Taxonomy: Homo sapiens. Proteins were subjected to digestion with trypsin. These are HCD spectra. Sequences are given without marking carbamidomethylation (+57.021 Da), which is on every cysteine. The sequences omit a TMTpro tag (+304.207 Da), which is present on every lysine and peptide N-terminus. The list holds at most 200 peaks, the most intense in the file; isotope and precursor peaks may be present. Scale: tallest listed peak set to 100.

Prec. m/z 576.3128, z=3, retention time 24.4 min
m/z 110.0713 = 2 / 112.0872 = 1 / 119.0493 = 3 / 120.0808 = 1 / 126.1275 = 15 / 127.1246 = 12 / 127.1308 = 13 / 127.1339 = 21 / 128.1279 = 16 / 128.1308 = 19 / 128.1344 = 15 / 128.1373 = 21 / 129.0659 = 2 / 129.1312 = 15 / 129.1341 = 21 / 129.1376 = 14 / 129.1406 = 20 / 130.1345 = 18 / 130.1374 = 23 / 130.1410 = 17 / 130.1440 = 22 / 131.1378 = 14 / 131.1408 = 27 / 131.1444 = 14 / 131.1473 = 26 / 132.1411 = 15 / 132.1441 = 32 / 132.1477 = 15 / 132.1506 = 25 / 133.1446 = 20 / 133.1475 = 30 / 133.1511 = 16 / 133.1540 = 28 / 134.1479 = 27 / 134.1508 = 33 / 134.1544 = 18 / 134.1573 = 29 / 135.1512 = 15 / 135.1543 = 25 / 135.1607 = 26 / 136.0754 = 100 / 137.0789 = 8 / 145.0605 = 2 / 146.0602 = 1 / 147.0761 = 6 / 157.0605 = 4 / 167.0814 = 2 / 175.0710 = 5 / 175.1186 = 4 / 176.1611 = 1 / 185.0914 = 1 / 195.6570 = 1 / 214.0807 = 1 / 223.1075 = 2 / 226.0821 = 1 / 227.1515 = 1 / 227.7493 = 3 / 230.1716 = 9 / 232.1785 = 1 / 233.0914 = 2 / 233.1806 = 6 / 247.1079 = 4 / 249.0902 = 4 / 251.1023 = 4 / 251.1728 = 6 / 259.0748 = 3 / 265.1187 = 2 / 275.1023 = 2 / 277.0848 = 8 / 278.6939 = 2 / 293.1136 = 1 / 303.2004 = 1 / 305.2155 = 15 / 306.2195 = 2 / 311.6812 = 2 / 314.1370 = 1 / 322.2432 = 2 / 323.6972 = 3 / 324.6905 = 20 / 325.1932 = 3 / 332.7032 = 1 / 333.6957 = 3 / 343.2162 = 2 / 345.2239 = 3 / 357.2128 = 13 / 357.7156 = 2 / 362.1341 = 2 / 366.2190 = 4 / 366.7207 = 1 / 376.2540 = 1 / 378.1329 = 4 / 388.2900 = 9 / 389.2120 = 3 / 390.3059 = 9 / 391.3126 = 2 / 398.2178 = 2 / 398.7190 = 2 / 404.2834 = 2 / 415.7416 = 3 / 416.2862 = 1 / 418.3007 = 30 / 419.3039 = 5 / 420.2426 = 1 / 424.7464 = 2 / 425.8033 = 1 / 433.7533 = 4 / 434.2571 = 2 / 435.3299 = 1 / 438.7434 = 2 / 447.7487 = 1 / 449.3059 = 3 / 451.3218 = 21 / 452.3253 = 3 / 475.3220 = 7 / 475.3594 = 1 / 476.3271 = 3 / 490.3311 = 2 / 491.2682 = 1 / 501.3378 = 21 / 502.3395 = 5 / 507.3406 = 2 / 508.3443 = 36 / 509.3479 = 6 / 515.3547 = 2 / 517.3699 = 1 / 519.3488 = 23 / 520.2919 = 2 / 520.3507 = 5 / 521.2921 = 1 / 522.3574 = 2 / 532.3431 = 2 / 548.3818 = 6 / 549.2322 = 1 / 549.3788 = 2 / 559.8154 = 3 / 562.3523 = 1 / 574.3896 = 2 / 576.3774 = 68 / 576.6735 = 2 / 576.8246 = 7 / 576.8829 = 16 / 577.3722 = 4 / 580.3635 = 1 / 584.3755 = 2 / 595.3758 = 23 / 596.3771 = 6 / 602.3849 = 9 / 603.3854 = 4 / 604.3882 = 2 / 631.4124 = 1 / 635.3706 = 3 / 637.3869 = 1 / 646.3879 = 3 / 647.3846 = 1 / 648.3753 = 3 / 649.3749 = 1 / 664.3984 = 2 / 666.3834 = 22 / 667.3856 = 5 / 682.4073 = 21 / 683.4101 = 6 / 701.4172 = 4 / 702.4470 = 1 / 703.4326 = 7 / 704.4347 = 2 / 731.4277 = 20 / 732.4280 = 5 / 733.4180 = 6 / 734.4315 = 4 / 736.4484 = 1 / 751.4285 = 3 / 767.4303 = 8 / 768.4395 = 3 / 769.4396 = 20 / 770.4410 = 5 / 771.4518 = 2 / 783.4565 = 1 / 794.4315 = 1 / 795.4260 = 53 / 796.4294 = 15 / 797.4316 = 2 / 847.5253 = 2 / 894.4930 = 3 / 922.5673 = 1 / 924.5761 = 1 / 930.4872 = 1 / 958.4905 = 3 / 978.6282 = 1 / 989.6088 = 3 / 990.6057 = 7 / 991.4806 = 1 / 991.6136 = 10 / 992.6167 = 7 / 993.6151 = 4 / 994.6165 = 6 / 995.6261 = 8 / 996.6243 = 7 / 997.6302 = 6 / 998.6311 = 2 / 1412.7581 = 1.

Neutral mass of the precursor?
Applying (m/z − 1.00728) × 3 yields 1725.917 Da.

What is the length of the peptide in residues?
The peptide has 10 residues.

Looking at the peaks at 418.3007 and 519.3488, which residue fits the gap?
The gap equals 101.0481 and corresponds to threonine (T), which has a residue mass of 101.0477.

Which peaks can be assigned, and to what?
m/z 126.1275: reporter ion
m/z 127.1246: reporter ion
m/z 127.1308: reporter ion
m/z 127.1339: reporter ion
m/z 128.1279: reporter ion
m/z 128.1308: reporter ion
m/z 128.1344: reporter ion
m/z 128.1373: reporter ion
m/z 129.1312: reporter ion
m/z 129.1341: reporter ion
m/z 129.1376: reporter ion
m/z 129.1406: reporter ion
m/z 130.1345: reporter ion
m/z 130.1374: reporter ion
m/z 130.1410: reporter ion
m/z 130.1440: reporter ion
m/z 131.1378: reporter ion
m/z 131.1408: reporter ion
m/z 131.1444: reporter ion
m/z 131.1473: reporter ion
m/z 132.1411: reporter ion
m/z 132.1441: reporter ion
m/z 132.1477: reporter ion
m/z 132.1506: reporter ion
m/z 133.1446: reporter ion
m/z 133.1475: reporter ion
m/z 133.1511: reporter ion
m/z 133.1540: reporter ion
m/z 134.1479: reporter ion
m/z 134.1508: reporter ion
m/z 134.1544: reporter ion
m/z 134.1573: reporter ion
m/z 135.1512: reporter ion
m/z 135.1543: reporter ion
m/z 135.1607: reporter ion
m/z 136.0754: imm Y
m/z 137.0789: imm Y isotope
m/z 145.0605: internal SG
m/z 147.0761: internal SS-CO
m/z 157.0605: internal SS-H2O
m/z 175.0710: internal SS
m/z 223.1075: internal YS-CO
m/z 233.0914: internal YS-H2O
m/z 249.0902: internal TM(ox)
m/z 251.1023: internal YS
m/z 259.0748: internal M(ox)E-H2O
m/z 265.1187: internal EY-CO
m/z 275.1023: internal EY-H2O
m/z 277.0848: internal M(ox)E
m/z 293.1136: internal EY
m/z 305.2155: cleaved tag
m/z 306.2195: cleaved tag isotope
m/z 332.7032: y4-H2O++
m/z 378.1329: internal TM(ox)E
m/z 390.3059: a1
m/z 391.3126: a1 isotope
m/z 418.3007: b1
m/z 419.3039: b1 isotope
m/z 451.3218: y1
m/z 452.3253: y1 isotope
m/z 490.3311: y2-H2O
m/z 501.3378: b2-H2O
m/z 502.3395: b2-H2O isotope
m/z 508.3443: y2
m/z 509.3479: y2 isotope
m/z 519.3488: b2
m/z 520.3507: b2 isotope
m/z 595.3758: y3
m/z 596.3771: y3 isotope
m/z 602.3849: b3-CH4SO
m/z 603.3854: b3-CH4SO isotope
m/z 604.3882: b3-CH4SO 2nd isotope
m/z 648.3753: b3-H2O
m/z 649.3749: b3-H2O isotope
m/z 664.3984: y4-H2O
m/z 666.3834: b3
m/z 667.3856: b3 isotope
m/z 682.4073: y4
m/z 683.4101: y4 isotope
m/z 731.4277: b4-CH4SO
m/z 732.4280: b4-CH4SO isotope
m/z 751.4285: y5-H2O
m/z 767.4303: a4
m/z 768.4395: a4 isotope
m/z 769.4396: y5
m/z 770.4410: y5 isotope
m/z 795.4260: b4
m/z 796.4294: b4 isotope
m/z 797.4316: b4 2nd isotope
m/z 894.4930: b5-CH4SO
m/z 958.4905: b5

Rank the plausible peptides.
- ITM(ox)EYSSSGK (99%)

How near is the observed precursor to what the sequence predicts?
Calculated m/z 576.3108 implies an error of +3.6 ppm.